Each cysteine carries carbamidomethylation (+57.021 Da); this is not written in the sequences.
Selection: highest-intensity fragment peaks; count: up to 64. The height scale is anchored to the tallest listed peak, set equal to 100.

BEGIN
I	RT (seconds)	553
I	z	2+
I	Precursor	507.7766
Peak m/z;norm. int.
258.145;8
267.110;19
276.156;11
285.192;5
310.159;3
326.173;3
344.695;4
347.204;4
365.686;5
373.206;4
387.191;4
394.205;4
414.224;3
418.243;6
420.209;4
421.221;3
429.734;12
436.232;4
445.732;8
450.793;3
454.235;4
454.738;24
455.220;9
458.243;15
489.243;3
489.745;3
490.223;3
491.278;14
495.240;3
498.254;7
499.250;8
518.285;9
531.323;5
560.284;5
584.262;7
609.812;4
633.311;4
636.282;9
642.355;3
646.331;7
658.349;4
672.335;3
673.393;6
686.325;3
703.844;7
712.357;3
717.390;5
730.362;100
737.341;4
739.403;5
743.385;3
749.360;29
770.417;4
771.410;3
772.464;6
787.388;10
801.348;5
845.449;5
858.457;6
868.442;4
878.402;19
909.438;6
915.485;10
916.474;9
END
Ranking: {"VGKPDIEEK": "very strong, 99%"}
Elemental formula: C44H75N11O16
Monoisotopic mass: 1013.5393 Da
Cleavages seen: 7 of 8
Species: Myxococcus xanthus
Measured neutral mass: 1013.539 Da
Order taken from the database: I6-E7
Assigned peaks: 258.145: y2-H2O; 276.156: y2; 285.192: b3; 326.173: int(PDI); 365.686: y6++; 387.191: y3-H2O; 421.221: y7-NH3++; 429.734: y7++; 458.243: y8++; 518.285: y4; 584.262: int(PDIEE); 633.311: y5; 712.357: y6-H2O; 730.362: y6; 739.403: b7; 858.457: y7; 868.442: b8; 915.485: y8

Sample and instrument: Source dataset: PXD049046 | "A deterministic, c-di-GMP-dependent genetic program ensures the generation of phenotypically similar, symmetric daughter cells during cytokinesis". Source species: Myxococcus xanthus. The sample: material: cells; treatment: biotin 100 µM and cephalexin 35 µg/ml; time: 4 h; medium: 1% CTT liquid medium; extract: streptavidin enrichment of biotinylated proteins, on-bead tryptic digest. Protease: trypsin. How were the spectra acquired? On Orbitrap Exploris 480, using HCD.